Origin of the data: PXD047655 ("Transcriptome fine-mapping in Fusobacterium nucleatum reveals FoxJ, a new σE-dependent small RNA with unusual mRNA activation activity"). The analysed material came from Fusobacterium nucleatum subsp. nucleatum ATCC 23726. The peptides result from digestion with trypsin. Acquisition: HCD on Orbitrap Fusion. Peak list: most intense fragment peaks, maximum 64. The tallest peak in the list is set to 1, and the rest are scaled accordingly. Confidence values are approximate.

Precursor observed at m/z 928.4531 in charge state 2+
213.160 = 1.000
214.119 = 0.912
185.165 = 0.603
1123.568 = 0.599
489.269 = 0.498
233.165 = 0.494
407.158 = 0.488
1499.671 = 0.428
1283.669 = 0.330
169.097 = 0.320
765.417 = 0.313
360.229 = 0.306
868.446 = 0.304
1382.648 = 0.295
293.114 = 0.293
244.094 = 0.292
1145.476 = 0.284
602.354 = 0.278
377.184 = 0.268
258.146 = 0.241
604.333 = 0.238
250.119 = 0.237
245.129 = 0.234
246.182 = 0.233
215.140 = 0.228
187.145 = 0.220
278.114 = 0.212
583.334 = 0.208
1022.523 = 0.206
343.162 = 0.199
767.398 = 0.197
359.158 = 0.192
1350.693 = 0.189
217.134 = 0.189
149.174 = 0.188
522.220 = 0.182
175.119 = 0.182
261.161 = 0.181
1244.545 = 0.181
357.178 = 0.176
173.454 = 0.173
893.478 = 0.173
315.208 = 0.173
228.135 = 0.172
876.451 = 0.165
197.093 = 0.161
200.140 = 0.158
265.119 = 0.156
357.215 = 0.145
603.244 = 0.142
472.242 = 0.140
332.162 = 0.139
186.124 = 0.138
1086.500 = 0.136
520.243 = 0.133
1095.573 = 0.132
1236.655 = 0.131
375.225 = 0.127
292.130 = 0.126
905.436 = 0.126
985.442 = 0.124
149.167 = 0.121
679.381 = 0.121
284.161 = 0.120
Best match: VNYENITEQYINEVK
Assignment confidence: highly likely
PTMs: none | Molecular formula: C82H126N20O29 | Theoretical neutral mass: 1854.9000 Da | Intensity explained: 39% | Backbone bonds with an ion: 12 of 14 | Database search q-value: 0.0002 | Species: Fusobacterium nucleatum | Stretches of unproven order: V1-N2, V14-K15
Ion assignments: 246.182 -> y2, 375.225 -> y3, 489.269 -> y4, 602.354 -> y5, 765.417 -> y6, 893.478 -> y7, 1022.523 -> y8, 1123.568 -> y9, 1236.655 -> y10, 1350.693 -> y11, 214.119 -> b2, 377.184 -> b3, 357.215 -> y3-H2O, 472.242 -> y4-NH3, 876.451 -> y7-NH3, 197.093 -> b2-NH3, 603.244 -> b5-NH3, 186.124 -> a2, 343.162 -> internal NEV, 357.178 -> internal ENI, 359.158 -> internal TEQ, 407.158 -> internal NYE, 520.243 -> internal YENI, 522.220 -> internal TEQY